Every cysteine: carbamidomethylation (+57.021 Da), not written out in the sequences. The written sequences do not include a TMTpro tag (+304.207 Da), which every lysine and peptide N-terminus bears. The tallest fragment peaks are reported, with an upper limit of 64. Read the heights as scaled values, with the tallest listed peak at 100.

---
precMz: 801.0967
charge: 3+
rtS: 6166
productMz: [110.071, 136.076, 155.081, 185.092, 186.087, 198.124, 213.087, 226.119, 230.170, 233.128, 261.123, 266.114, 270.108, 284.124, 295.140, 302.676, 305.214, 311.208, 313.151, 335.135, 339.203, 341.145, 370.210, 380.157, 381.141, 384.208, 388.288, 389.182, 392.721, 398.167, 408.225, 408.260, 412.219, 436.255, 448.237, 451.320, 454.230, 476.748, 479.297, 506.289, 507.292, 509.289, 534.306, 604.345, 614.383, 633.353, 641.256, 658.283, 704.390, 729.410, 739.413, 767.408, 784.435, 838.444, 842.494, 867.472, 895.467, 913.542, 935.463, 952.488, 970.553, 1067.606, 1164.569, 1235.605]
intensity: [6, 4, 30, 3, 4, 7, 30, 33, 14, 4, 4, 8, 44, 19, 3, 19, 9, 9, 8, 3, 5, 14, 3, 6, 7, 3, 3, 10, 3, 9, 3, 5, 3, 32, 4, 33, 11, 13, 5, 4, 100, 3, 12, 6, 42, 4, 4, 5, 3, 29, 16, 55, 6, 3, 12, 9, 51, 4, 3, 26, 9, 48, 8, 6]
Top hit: MAPYQGPDAVPGALDYK (very strong)
Mods: only the fixed ones; Error: +1.6 ppm; Bonds covered: 14 of 16; Neutral mass: 2400.268 Da; Residues the ladder does not order: P7-D8, G12-A13
What each peak is: y1 451.32, y2 614.38, y3 729.41, y4 842.49, y6 970.55, y7 1067.61, y7++ 534.31, b1 436.26, b2 507.29, b3 604.35, b4 767.41, b5 895.47, b6 952.49, b8 1164.57, b9 1235.61, b6-NH3 935.46, a1 408.26, a2 479.30, a4 739.41, a5 867.47, GP internal 155.08, PD-CO internal 185.09, QG internal 186.09, PD internal 213.09, PGA internal 226.12, PY-CO internal 233.13, PY internal 261.12, GPD internal 270.11, PDA internal 284.12, PGAL internal 339.20, GPDA internal 341.15, PYQ internal 389.18, QGPD internal 398.17, PGALD internal 454.23, PYQGPD internal 658.28, imm(Y) 136.08, tag ion 305.21

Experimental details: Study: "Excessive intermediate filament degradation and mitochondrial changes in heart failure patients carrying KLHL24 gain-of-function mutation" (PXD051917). Organism: Homo sapiens. The protease here was trypsin. For these measurements the instrument was Orbitrap Exploris 480 and fragmentation was done by HCD.